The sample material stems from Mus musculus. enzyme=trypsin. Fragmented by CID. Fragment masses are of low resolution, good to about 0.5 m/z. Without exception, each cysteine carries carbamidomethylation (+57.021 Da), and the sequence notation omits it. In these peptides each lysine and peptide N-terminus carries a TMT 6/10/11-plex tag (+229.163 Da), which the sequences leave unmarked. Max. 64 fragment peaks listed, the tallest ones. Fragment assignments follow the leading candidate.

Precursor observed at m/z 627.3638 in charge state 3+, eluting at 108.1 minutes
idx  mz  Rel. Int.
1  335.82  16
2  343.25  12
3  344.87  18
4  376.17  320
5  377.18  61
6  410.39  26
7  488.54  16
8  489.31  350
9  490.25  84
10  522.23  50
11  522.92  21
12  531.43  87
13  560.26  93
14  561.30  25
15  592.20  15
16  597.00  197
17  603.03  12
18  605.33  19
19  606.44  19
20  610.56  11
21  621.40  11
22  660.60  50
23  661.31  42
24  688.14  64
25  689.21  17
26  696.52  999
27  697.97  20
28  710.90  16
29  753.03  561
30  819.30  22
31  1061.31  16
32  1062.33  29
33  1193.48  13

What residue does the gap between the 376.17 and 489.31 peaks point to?
Peak-to-peak difference 113.14; matches leucine or isoleucine (L/I), residue mass 113.08.

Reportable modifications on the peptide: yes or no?
Modifications to report: none.

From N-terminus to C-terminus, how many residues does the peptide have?
The peptide is 13 residues long.

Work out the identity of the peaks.
- y1 +K, 376.17
- y2 +I, 489.31
- y3 +A, 560.26
- y5 +MQ, 819.30
- y5²⁺, 410.39
- b8²⁺, 531.43
- b9²⁺ +M, 597.00
- b10²⁺ +Q, 660.60
- b11²⁺ +A, 696.52
- b12²⁺ +I, 753.03
- b8-H2O²⁺, 522.23
- y1 isotope, 377.18
- y2 isotope, 490.25
- y3 isotope, 561.30

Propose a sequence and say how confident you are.
ILGSCTSLMQAIK (prob. 0.99)

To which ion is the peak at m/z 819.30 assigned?
m/z: 819.30 | Ion: y5 | Description: the last 5 residues (MQAIK), charge 1+

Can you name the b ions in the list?
b8, b9, b10, b11 and b12.

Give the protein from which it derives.
Huntingtin-interacting protein 1 (Hip1, Q8VD75), residues 815 to 827.

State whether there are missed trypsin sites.
No, none.